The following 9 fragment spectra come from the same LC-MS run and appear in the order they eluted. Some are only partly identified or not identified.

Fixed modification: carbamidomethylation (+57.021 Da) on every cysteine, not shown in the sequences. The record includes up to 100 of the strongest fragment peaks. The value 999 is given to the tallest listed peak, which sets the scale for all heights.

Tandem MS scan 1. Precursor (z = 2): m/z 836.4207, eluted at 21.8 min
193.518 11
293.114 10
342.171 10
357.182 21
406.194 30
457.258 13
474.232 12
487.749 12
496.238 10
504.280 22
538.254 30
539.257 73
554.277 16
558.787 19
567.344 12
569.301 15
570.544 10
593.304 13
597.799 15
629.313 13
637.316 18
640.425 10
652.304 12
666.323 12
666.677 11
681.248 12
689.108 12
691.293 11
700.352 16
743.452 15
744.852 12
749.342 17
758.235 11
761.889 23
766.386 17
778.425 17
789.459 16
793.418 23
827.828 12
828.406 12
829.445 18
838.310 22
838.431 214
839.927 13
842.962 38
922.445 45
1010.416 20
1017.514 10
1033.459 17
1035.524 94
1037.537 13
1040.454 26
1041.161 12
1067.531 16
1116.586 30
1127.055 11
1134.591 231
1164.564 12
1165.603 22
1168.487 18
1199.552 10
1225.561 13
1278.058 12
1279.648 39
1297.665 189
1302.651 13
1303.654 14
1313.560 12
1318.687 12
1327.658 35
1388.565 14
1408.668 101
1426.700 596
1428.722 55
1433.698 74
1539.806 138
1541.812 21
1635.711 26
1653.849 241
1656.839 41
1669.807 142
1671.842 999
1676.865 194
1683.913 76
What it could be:
1) EGAIHREELVYELN 80%
Explained peaks: y4 = 538.254; y5 +V = 637.316; b8 = 922.445; b9 +L = 1035.524; b10 +V = 1134.591; b11 +Y = 1297.665; b12 +E = 1426.700; b13 +L = 1539.806; y3-H2O = 357.182; b9-H2O = 1017.514; b10-H2O = 1116.586; b10-H2O^2+ = 558.787; b11-H2O = 1279.648; b12-H2O = 1408.668; b13-NH3^2+ = 761.889; precursor = 1671.842

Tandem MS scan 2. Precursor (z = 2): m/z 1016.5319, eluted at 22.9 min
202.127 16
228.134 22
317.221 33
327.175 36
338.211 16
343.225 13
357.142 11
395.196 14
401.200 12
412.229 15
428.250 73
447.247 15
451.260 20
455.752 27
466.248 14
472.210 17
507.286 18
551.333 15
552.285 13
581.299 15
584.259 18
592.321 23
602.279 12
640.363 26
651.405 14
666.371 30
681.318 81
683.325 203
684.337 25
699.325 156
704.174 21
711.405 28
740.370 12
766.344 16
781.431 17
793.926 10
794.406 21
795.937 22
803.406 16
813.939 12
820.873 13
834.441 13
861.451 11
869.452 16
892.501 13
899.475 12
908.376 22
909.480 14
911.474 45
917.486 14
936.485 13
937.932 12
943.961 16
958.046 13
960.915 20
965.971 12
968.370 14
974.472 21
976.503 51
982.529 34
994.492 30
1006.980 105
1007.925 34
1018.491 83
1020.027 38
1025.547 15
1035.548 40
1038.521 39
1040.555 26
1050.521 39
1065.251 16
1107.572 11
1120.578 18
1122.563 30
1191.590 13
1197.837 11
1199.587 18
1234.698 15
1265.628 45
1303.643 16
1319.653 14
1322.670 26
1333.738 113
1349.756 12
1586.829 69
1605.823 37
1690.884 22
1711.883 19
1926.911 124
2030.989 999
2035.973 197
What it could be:
1) TVVQPSVGAAAGPVVPPCP(ox)GR 40%
Explained peaks: y5 = 602.279; y6 +P = 699.325; y11 = 1122.563; b4 = 428.250; b7 +PSV = 711.405; b14 = 1234.698; b15 +V = 1333.738; y3-H2O = 327.175; y17-H2O = 1586.829; y17-NH3^2+ = 794.406; b5-H2O = 507.286; b10-H2O = 892.501

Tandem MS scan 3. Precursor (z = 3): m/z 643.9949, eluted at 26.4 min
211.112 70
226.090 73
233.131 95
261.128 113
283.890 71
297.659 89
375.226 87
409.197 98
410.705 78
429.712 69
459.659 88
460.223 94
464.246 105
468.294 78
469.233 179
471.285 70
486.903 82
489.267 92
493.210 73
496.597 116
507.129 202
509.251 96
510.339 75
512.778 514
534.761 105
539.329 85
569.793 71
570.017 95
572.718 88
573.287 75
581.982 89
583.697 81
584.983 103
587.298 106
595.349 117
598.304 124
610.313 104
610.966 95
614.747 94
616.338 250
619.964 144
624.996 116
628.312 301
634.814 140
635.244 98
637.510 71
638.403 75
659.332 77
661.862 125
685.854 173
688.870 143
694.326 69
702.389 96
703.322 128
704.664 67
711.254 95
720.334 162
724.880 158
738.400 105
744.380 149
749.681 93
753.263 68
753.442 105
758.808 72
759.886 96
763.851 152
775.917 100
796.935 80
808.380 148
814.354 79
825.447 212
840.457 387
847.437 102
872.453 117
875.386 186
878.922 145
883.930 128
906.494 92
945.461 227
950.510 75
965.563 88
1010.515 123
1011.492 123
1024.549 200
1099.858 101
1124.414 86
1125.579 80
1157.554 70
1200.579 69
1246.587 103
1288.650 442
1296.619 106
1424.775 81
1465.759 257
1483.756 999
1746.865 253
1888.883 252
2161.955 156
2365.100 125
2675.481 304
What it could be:
1) VSPYPTFNPSSDVAALHK 99%
Theoretical neutral mass: 1928.9632 Da
Backbone bonds with an ion: 9 of 17
Taxon: Homo sapiens
Order not shown by the fragments: V1-S2, P3-Y4, P5-F7, S11-D12, A15-K18
Explained peaks: y4 = 468.294; y5 +A = 539.329; y6 +V = 638.403; y8 +SD = 840.457; y9^2+ +S = 464.246; y10 +P = 1024.549; y10^2+ = 512.778; y11^2+ +N = 569.793; y14 +PTF = 1483.756; y16^2+ +PY = 872.453; y12-NH3^2+ = 634.814; y14-H2O = 1465.759; b17-NH3^2+ = 883.930; internal PTFN = 460.223; internal PYPTFN = 720.334

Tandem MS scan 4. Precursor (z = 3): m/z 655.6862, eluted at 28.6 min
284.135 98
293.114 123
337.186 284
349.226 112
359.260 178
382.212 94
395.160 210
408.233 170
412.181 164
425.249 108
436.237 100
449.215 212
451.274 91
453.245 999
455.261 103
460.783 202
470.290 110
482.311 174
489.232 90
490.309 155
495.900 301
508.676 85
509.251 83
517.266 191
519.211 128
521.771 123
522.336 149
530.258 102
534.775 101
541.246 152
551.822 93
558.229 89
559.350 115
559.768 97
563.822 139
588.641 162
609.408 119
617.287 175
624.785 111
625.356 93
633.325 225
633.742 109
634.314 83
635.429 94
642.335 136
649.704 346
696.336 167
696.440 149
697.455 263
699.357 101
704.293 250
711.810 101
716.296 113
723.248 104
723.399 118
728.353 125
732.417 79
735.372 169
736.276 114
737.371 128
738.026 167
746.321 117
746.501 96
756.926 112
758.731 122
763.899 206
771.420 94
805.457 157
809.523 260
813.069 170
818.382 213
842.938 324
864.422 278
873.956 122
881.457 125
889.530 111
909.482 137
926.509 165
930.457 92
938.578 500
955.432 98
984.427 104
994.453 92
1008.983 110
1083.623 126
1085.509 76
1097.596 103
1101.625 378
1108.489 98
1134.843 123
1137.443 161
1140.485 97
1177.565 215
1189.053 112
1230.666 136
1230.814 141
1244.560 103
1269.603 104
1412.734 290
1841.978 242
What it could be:
1) QT(-h2o)GLAPGQEYEISLHIVK 65%
2) QTGLAPGQE(-h2o)YEISLHIVK 5%
Explained peaks, assuming the first: y3 +IVK = 359.260; y5 +LH = 609.408; y6 +S = 696.440; y7 +I = 809.523; y8 +E = 938.578; y9 +Y = 1101.625; y10 +E = 1230.666; b4 = 382.212; b5 +A = 453.245; b8 +PGQ = 735.372; b9 +E = 864.422; b12 +YEI = 1269.603; y8-H2O^2+ = 460.783; y9-H2O = 1083.623; a5 = 425.249; internal PGQE = 412.181

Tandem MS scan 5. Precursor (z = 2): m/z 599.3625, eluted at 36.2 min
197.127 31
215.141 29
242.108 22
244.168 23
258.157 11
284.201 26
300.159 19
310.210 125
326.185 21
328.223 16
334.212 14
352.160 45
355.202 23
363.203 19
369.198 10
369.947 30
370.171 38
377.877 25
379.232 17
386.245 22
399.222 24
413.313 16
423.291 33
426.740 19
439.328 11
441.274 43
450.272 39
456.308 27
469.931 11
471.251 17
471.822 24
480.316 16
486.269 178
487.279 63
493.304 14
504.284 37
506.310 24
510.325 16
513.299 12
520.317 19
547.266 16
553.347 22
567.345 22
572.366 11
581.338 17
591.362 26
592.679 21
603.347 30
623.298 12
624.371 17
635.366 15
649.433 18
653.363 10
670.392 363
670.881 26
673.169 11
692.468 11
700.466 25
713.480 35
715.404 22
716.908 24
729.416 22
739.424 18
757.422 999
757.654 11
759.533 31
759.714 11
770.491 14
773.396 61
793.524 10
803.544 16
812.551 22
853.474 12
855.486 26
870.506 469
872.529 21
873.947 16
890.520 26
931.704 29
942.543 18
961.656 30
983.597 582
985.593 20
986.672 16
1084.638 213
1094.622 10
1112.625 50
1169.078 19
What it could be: unknown

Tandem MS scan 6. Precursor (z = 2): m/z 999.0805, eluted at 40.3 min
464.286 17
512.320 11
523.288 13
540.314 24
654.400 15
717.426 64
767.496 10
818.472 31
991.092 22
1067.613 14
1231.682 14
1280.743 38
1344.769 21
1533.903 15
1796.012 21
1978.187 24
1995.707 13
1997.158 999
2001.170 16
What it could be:
1) ALQNIILYHLTPGVFIGK 90%
Theoretical neutral mass: 1996.1510 Da
Backbone bonds with an ion: 6 of 17
Taxon: Homo sapiens
Order not shown by the fragments: A1-I5, Y8-L10, P12-V14, F15-K18
Explained peaks: y4 = 464.286; y7 +PGV = 717.426; y8 +T = 818.472; y11 +YHL = 1231.682; y12 +L = 1344.769; b5 = 540.314; b11 = 1280.743; b14 +PGV = 1533.903; y16-NH3 = 1796.012; b5-NH3 = 523.288; a5 = 512.320; precursor = 1997.158

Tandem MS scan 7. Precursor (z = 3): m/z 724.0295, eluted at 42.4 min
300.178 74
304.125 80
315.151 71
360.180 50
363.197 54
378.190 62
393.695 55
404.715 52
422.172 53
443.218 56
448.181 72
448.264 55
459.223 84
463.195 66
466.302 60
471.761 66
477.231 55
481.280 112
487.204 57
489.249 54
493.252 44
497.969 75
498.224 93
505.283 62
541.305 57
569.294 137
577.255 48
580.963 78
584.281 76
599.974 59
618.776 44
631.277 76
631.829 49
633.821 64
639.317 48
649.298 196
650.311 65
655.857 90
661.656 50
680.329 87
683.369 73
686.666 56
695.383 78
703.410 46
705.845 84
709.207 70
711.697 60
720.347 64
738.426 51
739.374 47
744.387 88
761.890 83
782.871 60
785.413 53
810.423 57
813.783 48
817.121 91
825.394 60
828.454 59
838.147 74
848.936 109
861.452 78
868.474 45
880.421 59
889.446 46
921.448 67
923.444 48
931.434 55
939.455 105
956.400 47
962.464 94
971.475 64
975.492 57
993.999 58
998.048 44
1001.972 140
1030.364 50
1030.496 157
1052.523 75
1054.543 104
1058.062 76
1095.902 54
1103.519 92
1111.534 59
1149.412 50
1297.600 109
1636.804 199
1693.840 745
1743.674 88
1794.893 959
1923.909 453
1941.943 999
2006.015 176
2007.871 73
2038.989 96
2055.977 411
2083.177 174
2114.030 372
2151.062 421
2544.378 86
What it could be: no confident match

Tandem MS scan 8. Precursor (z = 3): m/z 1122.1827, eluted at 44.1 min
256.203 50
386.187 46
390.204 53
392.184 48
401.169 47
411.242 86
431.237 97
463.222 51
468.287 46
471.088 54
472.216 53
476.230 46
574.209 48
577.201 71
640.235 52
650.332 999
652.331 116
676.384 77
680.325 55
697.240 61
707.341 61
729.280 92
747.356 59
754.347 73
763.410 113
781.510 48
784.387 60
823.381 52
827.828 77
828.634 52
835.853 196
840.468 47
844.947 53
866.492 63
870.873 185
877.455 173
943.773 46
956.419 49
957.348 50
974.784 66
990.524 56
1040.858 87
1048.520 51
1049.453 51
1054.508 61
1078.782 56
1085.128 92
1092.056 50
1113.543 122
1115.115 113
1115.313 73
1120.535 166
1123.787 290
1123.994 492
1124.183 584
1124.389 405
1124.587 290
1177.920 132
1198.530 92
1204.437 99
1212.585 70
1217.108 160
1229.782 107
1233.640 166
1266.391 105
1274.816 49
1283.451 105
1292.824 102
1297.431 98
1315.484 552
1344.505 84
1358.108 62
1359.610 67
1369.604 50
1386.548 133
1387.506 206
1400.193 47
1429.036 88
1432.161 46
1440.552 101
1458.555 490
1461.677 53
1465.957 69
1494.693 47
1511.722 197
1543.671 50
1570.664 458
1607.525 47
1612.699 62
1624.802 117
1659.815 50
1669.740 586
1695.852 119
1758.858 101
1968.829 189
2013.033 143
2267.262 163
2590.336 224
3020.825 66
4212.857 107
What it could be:
1) QPNCDDPETEEAALVAIDYIN(deam)QNLPWGYK 70%
2) QPNCDDPETEEAALVAIDYINQ(deam)NLPWGYK 20%
Taxon: Homo sapiens
Explained peaks, assuming the first: y5 = 650.332; y6 +L = 763.410; y7 +N = 877.455; y9 +N(deam)Q = 1120.535; y10 +I = 1233.640; y12 +DY = 1511.722; y13 +I = 1624.802; y14 +A = 1695.852; b11 = 1315.484; b14 +AAL = 1570.664; b18 = 1968.829; y12-NH3 = 1494.693; y12-H2O^2+ = 747.356; internal IDY = 392.184; internal EEAA = 401.169; internal AIDY = 463.222

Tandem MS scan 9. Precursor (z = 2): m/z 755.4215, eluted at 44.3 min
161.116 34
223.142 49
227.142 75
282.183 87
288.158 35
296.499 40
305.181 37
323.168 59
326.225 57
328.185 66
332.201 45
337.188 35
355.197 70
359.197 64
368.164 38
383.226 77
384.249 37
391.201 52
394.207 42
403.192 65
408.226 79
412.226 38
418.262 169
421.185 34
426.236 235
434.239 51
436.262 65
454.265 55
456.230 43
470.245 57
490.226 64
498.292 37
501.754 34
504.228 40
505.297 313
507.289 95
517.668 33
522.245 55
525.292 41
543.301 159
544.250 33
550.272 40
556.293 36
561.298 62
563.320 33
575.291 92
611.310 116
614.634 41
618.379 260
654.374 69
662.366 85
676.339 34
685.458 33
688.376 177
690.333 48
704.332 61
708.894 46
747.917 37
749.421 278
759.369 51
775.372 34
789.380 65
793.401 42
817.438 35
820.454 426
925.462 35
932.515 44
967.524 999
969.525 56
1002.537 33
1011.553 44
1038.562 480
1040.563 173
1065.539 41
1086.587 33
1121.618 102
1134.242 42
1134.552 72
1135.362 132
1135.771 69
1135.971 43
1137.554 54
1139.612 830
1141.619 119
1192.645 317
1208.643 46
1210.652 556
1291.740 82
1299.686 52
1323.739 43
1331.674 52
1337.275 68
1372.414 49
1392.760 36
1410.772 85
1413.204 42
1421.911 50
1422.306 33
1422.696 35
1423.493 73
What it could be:
1) VSIATAFAMLSLGTK 99%
Theoretical neutral mass: 1508.8273 Da
Backbone bonds with an ion: 12 of 14
Taxon: Homo sapiens
Order not shown by the fragments: G13-K15
Explained peaks: y3 +GTK = 305.181; y4 +L = 418.262; y5 +S = 505.297; y6 +L = 618.379; y7 +M = 749.421; y8 +A = 820.454; y9 +F = 967.524; y10 +A = 1038.562; y11 +T = 1139.612; y12 +A = 1210.652; y13 +I = 1323.739; y13^2+ = 662.366; y14 +S = 1410.772; y3-NH3 = 288.158; y11-H2O^2+ = 561.298; y12-H2O = 1192.645; y14-H2O = 1392.760; b3-H2O = 282.183; b5-H2O = 454.265

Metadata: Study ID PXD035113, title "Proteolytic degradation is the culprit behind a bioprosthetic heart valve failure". The sample was prepared from Homo sapiens. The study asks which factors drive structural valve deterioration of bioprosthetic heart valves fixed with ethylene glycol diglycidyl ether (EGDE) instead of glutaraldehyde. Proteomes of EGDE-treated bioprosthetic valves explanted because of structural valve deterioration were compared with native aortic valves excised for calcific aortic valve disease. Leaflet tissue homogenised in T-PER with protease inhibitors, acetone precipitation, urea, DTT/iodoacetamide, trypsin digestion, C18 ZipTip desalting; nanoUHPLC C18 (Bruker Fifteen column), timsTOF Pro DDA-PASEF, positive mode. The protease here was trypsin.